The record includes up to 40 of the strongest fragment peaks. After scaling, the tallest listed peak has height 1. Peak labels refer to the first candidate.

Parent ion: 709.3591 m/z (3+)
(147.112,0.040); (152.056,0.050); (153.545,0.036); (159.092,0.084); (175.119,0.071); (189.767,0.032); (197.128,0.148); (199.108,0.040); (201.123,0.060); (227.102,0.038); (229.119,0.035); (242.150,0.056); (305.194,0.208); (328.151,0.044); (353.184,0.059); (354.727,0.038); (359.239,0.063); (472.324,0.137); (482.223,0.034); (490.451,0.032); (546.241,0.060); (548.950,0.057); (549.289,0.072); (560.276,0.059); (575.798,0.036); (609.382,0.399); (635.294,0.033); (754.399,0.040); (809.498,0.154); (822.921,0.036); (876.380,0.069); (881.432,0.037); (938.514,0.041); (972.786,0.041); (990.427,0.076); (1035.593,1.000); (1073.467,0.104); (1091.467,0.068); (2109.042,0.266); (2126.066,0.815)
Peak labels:
175.119  y1
197.128  a2
199.108  TP internal
201.123  TV internal
227.102  PE internal
242.150  IQ internal
305.194  y5++
328.151  TPE internal
353.184  b3
354.727  y6++
359.239  y3
472.324  y4
482.223  b4
546.241  b9++
609.382  y5
754.399  y13++
809.498  y7
822.921  y14++
876.380  b7
990.427  b8
1035.593  y9
1073.467  b9-H2O
1091.467  b9
2126.066  p
Assignment: [-17.0265]-QIQEHEQNTPETVHLIAR
Match confidence: 0.99
Competing matches: -
Elemental formula: C91H144N28O31 | Theoretical neutral mass: 2125.0552 Da | Share of listed intensity explained: 80% | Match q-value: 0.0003 | Measured neutral mass: 2125.055 Da | Residues the ladder does not order: Q1-Q3, E6-Q7, P10-E11, I16-A17

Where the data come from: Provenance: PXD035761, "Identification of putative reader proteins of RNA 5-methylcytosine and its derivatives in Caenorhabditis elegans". The sample material stems from Caenorhabditis elegans. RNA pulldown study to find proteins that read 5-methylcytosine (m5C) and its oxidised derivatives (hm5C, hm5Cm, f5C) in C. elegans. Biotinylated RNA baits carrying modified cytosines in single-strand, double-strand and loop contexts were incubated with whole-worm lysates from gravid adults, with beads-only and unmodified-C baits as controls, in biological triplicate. Sample conditions: material: whole worm lysate, RNA bait pulldown; time: gravid adult; medium: NGM plates with E. coli HB101. The peptides result from digestion with trypsin. The mass spectrometer used for acquisition was Q Exactive. These are deconvoluted peaks, so an ion of higher charge, the precursor included, can appear at its 1+ m/z.